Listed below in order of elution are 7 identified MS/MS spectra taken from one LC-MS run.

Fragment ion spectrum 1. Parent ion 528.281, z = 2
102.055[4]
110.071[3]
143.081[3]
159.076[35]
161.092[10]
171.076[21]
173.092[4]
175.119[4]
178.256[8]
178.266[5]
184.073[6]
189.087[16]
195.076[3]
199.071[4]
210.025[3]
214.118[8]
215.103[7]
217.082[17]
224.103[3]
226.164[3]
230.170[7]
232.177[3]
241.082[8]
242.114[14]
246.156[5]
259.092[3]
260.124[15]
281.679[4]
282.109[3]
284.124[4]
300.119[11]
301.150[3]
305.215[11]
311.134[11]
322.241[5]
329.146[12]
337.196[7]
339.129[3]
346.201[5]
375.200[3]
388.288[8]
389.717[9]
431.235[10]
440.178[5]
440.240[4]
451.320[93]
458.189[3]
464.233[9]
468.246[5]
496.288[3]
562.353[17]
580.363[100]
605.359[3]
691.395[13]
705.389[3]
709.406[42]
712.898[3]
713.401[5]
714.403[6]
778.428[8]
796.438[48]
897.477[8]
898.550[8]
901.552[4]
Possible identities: {"SATSEEK(tmtpro)": "high"}
Explained peaks:
102.055  imm E
159.076  b2
161.092  int(TS-28)
171.076  int(TS-18)
173.092  int(AT)
189.087  int(TS)
199.071  int(SE-18)
217.082  int(SE)
241.082  int(EE-18)
242.114  b3-18
259.092  int(EE)
260.124  b3
305.215  tag ion
329.146  b4-18
389.717  y4-18(2+)
440.240  y5-18(2+)
451.320  y1
458.189  b5-18
562.353  y2-18
580.363  y2
691.395  y3-18
709.406  y3
778.428  y4-18
796.438  y4
897.477  y5

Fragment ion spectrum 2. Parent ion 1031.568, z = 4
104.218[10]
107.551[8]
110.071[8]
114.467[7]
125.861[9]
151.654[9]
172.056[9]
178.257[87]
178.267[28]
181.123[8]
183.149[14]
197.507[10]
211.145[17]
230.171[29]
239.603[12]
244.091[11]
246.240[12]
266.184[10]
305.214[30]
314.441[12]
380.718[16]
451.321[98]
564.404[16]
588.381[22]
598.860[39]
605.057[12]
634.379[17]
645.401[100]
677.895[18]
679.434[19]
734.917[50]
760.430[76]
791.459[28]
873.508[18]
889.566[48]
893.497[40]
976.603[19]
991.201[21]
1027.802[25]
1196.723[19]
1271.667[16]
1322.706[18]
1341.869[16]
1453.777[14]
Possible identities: {"(tmtpro)-K(tmtpro)VASSDASNIEASIK(tmtpro)EEDNSYVIN(deam)GHK(tmtpro)": "fairly high"}
Explained peaks:
110.071  imm H
305.214  tag ion
380.718  y4(2+)
451.321  y1
588.381  y2
598.860  b6(2+)
634.379  b7(2+)
645.401  y3
677.895  b8(2+)
734.917  b9(2+)
760.430  y4
791.459  b10(2+)
873.508  y5
1196.723  b6
1271.667  y17(2+)

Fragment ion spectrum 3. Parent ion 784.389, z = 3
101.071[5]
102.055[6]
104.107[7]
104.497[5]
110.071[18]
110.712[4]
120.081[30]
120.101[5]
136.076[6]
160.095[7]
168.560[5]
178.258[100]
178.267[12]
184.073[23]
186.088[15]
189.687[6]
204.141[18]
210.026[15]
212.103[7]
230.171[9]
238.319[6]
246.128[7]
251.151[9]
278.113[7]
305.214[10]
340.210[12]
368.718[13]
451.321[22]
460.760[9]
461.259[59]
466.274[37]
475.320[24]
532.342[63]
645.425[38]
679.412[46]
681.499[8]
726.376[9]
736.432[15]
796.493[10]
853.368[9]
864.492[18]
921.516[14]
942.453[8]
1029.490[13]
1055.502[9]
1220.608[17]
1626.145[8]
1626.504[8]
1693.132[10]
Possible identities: {"(tmtpro)-GIGFGQGAGC(cam)LSTDTGEHLGL": "fairly high"}
Explained peaks:
101.071  imm Q
102.055  imm E
110.071  imm H
120.081  imm F
186.088  int(GAG)
305.214  tag ion
475.320  b2
532.342  b3
679.412  b4
726.376  y7
736.432  b5
864.492  b6
921.516  b7
942.453  y9
1029.490  y10

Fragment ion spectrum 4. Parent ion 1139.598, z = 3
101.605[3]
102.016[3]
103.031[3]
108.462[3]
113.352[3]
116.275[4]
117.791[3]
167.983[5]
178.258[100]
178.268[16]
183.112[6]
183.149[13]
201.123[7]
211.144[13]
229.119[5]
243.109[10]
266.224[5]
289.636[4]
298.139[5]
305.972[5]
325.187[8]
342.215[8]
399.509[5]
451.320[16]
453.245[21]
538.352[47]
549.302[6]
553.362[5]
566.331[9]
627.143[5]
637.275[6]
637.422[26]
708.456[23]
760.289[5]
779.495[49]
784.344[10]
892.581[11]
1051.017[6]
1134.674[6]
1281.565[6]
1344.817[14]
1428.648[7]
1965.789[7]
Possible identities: {"EVESVTPEHC(cam)IFASNTSALPINQIAAVSK(tmtpro)": "fairly high"}
Explained peaks:
183.149  int(LP-28)
201.123  a2
211.144  int(LP)
229.119  b2
243.109  int(NQ)
325.187  int(PIN)
451.320  y1
453.245  int(PINQ)
538.352  y2
566.331  int(PINQI)
637.275  int(PEHC(cam)I)
637.422  y3
708.456  y4
779.495  y5
784.344  int(PEHC(cam)IF)
892.581  y6
1134.674  y8
1344.817  y10
1428.648  b12

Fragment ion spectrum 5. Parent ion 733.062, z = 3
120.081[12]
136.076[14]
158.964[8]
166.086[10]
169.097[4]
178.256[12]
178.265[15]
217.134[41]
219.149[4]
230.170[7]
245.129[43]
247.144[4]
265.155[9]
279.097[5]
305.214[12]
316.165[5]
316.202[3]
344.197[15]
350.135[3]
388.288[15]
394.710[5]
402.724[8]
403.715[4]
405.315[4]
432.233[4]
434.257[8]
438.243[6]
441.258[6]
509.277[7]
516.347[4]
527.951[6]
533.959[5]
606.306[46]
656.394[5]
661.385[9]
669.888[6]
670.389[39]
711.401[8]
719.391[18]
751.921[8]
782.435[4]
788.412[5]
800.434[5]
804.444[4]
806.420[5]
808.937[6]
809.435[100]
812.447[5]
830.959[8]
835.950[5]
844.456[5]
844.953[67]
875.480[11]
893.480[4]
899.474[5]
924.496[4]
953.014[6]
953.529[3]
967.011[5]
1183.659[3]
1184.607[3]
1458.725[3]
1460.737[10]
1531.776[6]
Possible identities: {"(tmtpro)-EGDLSTK(tmtpro)YDAPFVF": "high"}
Explained peaks:
120.081  imm F
136.076  imm Y
166.086  y1
169.097  int(AP)
217.134  int(PF-28)
245.129  int(PF)
247.144  y2-18
265.155  y2
279.097  int(YD)
305.214  tag ion
316.165  int(APF)
344.197  int(PFV)
350.135  int(YDA)
434.257  b1
509.277  y4
606.306  b3
661.385  b7-18(2+)
670.389  b7(2+)
711.401  int(K(tmtpro)YD)
719.391  b4
751.921  b8(2+)
782.435  int(K(tmtpro)YDA)
788.412  b5-18
800.434  b9-18(2+)
806.420  b5
809.435  b9(2+)
812.447  int(TK(tmtpro)YD)
835.950  b10-18(2+)
844.953  b10(2+)
893.480  b11(2+)
967.011  b12(2+)

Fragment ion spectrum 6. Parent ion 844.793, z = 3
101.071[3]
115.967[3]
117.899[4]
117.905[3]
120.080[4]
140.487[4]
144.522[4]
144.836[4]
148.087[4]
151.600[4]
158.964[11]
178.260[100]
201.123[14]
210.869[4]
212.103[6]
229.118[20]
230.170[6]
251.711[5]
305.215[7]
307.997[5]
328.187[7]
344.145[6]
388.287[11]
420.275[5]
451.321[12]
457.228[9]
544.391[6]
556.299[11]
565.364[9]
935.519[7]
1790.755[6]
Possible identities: {"DIVEVLFTQPNVELNQQNK(tmtpro)": "fairly high"}
Explained peaks:
101.071  imm Q
120.080  imm F
201.123  a2
229.118  b2
305.215  tag ion
328.187  b3
451.321  y1
457.228  b4
556.299  b5
565.364  y2
935.519  y5

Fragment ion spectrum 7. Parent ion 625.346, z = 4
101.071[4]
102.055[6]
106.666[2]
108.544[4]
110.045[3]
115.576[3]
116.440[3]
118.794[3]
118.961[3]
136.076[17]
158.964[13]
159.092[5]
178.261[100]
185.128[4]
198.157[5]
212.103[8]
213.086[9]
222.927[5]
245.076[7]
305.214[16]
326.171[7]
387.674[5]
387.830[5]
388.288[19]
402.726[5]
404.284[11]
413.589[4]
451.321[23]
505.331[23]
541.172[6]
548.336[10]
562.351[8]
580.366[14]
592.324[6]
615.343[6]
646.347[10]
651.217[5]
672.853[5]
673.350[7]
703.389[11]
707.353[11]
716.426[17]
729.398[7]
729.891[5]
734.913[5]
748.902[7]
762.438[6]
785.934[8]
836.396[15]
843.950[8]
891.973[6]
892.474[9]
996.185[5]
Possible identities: {"(tmtpro)-VTPNPDLLDLVQTADEK(tmtpro) plus a sodium ion in place of a proton (+21.982 Da), site not determined": "fairly high"}
Explained peaks:
101.071  imm Q
102.055  imm E
305.214  tag ion
326.171  int(PDL)
404.284  b1
451.321  y1
505.331  b2
562.351  y2-18
580.366  y2
615.343  y8(2+)
672.853  y9(2+)
673.350  y9(2+) M+1
716.426  b4
729.398  y10(2+)
785.934  y11(2+)
891.973  y13(2+)
892.474  y13(2+) M+1

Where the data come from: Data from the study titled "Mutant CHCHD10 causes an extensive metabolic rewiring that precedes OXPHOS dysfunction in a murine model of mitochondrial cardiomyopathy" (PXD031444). Material from Mus musculus was analysed. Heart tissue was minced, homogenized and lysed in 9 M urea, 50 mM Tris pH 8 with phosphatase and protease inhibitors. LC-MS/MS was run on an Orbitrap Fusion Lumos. The sample: material: heart. Enzymatic digestion was performed using trypsin. Spectra were recorded on Orbitrap Fusion Lumos using HCD fragmentation.